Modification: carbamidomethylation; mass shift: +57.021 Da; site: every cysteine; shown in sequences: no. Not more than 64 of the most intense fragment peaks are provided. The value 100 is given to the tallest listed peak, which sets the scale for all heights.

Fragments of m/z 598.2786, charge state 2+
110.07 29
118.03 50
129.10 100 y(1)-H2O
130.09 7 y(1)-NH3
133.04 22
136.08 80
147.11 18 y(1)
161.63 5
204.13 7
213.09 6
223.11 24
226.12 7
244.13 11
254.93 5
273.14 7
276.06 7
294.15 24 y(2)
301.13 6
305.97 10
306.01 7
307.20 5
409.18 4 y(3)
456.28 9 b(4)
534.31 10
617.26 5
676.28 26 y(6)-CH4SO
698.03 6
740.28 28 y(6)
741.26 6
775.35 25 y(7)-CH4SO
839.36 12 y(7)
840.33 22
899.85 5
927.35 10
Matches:
#1 LDKVSDEDM(+15.99)K (very strong, 99%)
Calculated mass: 1194.5438 Da
Share of listed intensity explained: 42%
Bonds covered: 5 of 9
Protein: Lipoprotein (CD630_14860, Q18C05)
Organism: Clostridioides difficile
Measured neutral mass: 1194.543 Da
Order not shown by the fragments: L1-K3, S5-E7

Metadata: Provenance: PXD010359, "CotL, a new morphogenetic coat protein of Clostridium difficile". Sampled organism(s): Clostridioides difficile 630. Sample details: strain: 630; material: spores; extract: total spore proteins, urea 8 M. The protease here was trypsin. Instrument: Q Exactive HF, HCD.